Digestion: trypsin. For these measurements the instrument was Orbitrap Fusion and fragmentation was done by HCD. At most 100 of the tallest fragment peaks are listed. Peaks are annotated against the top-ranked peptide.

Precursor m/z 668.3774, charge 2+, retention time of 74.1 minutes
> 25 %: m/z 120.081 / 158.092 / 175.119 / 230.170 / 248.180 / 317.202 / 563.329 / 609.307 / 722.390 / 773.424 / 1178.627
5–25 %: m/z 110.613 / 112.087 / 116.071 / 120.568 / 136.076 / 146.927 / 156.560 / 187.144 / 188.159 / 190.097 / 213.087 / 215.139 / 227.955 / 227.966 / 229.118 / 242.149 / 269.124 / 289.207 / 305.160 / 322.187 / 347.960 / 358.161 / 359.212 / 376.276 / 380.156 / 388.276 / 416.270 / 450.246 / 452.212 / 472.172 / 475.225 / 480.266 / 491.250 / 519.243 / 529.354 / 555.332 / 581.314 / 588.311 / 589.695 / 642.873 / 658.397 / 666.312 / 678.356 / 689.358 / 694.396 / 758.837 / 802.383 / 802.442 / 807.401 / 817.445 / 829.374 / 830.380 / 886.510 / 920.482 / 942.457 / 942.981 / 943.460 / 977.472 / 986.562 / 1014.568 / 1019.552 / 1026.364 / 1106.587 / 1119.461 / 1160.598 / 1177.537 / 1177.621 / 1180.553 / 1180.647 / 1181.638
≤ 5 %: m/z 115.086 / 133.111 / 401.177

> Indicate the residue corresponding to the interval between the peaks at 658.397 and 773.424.
The distance between the peaks is 115.027, which fits the residue mass of aspartate (D), 115.027.

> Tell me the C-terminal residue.
R (arginine).

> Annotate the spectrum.
175.119 y1 +R, 322.187 y2 +F, 450.246 y3 +Q, 563.329 y4 +L, 678.356 y5 +D, 807.401 y6 +E, 920.482 y7 +L, 1019.552 y8 +V, 317.202 b1 +(tmt)-S, 416.270 b2 +V, 529.354 b3 +L, 658.397 b4 +E, 773.424 b5 +D, 886.510 b6 +L, 1014.568 b7 +Q, 158.092 y1-NH3, 305.160 y2-NH3, 289.207 a1, 388.276 a2, 358.161 internal LED, 112.087 R-NH3 immonium, 120.081 F immonium, 230.170 whole tag

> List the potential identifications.
(tmt)-SVLEDLQFR
Assignment confidence: almost certain
Also possible: none